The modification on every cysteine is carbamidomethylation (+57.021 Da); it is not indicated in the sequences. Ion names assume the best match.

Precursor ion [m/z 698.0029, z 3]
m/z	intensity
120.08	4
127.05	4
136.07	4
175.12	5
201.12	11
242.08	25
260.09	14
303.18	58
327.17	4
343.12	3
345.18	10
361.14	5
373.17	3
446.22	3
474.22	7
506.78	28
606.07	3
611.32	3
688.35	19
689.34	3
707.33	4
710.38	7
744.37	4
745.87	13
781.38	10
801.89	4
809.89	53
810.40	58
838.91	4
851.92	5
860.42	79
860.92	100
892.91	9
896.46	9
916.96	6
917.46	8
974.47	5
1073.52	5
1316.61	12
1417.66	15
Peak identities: 120.08 (Imm-F), 127.05 (b(2)-H2O), 175.12 (y(1)), 242.08 (b(3)-H2O), 260.09 (b(3)), 303.18 (y(2)), 345.18 (a(4)), 373.17 (b(4)), 446.22 (a(5)), 474.22 (b(5)), 506.78 (y(8)++), 611.32 (int(PLRED)), 688.35 (y(11)++), 745.87 (y(12)++), 781.38 (y(13)++), 809.89 (y(14)++), 810.40 (y(14)++ isotope), 860.42 (y(15)++), 860.92 (y(15)++ isotope), 896.46 (y(7)-NH3), 916.96 (y(16)++), 917.46 (y(16)++ isotope), 974.47 (y(17)++)
Shortlist: {"GSDITGADFTDVPLREDQR": "firm, 99%"}
Monoisotopic mass: 2090.9869 Da
Bonds covered: 10 of 18
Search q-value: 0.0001
From protein: Thylakoid lumenal 15 kDa protein 1, chloroplastic (KIW84_053625, A0A9D4WT81)
Residues: 176-194
Observed mass: 2090.987 Da

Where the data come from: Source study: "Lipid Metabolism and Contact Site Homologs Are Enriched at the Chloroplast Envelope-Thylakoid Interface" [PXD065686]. Origin (species): Lathyrus oleraceus. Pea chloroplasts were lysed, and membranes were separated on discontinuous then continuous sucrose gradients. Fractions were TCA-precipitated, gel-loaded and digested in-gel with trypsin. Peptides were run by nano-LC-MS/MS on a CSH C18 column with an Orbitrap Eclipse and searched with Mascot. Experimental condition: material: chloroplast membrane fraction; extract: sucrose gradient membrane fraction, in-gel tryptic digest. The digest was prepared with trypsin. Tandem mass spectra were obtained on Orbitrap Eclipse.